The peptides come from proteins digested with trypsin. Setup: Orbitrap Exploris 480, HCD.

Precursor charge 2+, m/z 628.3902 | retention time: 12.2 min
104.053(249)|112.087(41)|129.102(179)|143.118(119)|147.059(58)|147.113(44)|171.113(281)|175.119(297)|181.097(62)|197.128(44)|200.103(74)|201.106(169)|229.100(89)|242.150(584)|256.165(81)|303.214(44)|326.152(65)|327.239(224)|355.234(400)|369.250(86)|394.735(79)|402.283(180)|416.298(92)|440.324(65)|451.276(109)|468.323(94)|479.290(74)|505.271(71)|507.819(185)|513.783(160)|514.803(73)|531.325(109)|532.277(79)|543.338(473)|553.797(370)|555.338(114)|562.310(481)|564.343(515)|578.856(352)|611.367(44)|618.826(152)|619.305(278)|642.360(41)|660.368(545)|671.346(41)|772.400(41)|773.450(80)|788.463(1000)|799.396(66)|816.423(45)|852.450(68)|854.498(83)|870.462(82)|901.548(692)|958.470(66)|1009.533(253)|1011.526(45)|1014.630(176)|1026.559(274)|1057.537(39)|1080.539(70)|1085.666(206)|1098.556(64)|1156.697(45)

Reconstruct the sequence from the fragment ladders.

At charge 2+, a precursor m/z of 628.3902 gives a neutral mass of 1254.766 Da.

y ladder as read from the C-terminus, with water plus a proton (19.018) as the base:
y1 147.113: +128.095 = K
y2 303.214: +156.101 = R
y3 402.283: +99.069 = V
y4 531.325: +129.042 = E
y5 660.368: +129.043 = E
y6 788.463: +128.095 = K
y7 901.548: +113.085 = L/I
y8 1014.630: +113.082 = L/I
y9 1085.666: +71.036 = A
y10 1156.697: +71.031 = A
Delta mass, final y ion to intact peptide (MH+): 99.08 = V

b ladder (N-terminus first), start = proton (1.007):
b2 171.113: +170.106 = a mass that would fit A + V, or G + L/I
b3 242.150: +71.037 = A
b4 355.234: +113.084 = L/I
b5 468.323: +113.089 = L/I
b? 854.498: +386.175 = an unassigned stretch
What is left from the last b ion to MH+ less water: 383.26 = an unassigned stretch

The peptide that matches is VAALIKEEVRK, with a calculated mass of 1254.766 Da. The mass differences alone cannot distinguish L from I.

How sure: 99%
Interpreted peaks: 147.113 y1, 303.214 y2, 402.283 y3, 531.325 y4, 660.368 y5, 788.463 y6, 394.735 y6++, 901.548 y7, 451.276 y7++, 1014.630 y8, 507.819 y8++, 1085.666 y9, 543.338 y9++, 1156.697 y10, 578.856 y10++, 171.113 b2, 242.150 b3, 355.234 b4, 468.323 b5, 854.498 b8, 555.338 b10++, 129.102 y1-H2O, 642.360 y5-H2O, 143.118 a2, 327.239 a4, 440.324 a5, 256.165 internal-AAL, 369.250 internal-AALI, 112.087 imm. R-NH3
Likely interfering peptide: MPPLNAYHRR (2+, m/z 627.83): 175.119 y1, 229.100 b2, 326.152 b3, 816.423 y6, 1026.559 y8, 1080.539 b9